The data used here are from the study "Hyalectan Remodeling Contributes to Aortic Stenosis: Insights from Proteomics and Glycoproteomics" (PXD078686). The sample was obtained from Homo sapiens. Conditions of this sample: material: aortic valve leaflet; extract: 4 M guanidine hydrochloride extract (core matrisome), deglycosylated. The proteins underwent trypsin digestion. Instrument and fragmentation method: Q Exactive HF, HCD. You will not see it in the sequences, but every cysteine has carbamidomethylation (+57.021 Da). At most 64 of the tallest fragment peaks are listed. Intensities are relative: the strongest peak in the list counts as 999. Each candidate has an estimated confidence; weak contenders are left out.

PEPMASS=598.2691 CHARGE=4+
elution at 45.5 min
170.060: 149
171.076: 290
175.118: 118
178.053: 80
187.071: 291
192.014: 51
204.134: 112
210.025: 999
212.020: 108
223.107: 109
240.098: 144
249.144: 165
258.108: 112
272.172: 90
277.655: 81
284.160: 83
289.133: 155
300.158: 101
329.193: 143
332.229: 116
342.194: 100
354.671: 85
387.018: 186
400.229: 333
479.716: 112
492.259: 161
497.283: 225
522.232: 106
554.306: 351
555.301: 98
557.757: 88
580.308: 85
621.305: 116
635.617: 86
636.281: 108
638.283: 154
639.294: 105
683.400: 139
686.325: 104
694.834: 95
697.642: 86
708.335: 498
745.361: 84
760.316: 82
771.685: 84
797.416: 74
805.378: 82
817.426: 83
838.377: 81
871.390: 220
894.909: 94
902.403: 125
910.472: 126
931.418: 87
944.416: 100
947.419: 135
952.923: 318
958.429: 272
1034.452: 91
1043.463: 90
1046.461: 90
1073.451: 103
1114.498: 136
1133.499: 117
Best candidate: DAIWTERPFNSDSYSECKGK
Estimated probability: 0.90
Modifications: only the fixed ones
Monoisotopic mass: 2389.0645 Da
Intensity explained: 30%
Bond coverage: 12 of 19
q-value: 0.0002
Source protein: Target of Nesh-SH3 (ABI3BP, Q7Z7G0)
Protein positions: 939-958
Organism: Homo sapiens
Fragment matches: b2 (187.071) | y2 (204.134) | b3 (300.158) | y3 (332.229) | y6(2+) (354.671) | y8(2+) (479.716) | y4 (492.259) | y5 (621.305) | y16(3+) (635.617) | y17(3+) (697.642) | y6 (708.335) | y7 (871.390) | y15(2+) (902.403) | y16-17(2+) (944.416) | y16(2+) (952.923) | y8 (958.429) | y9 (1073.451)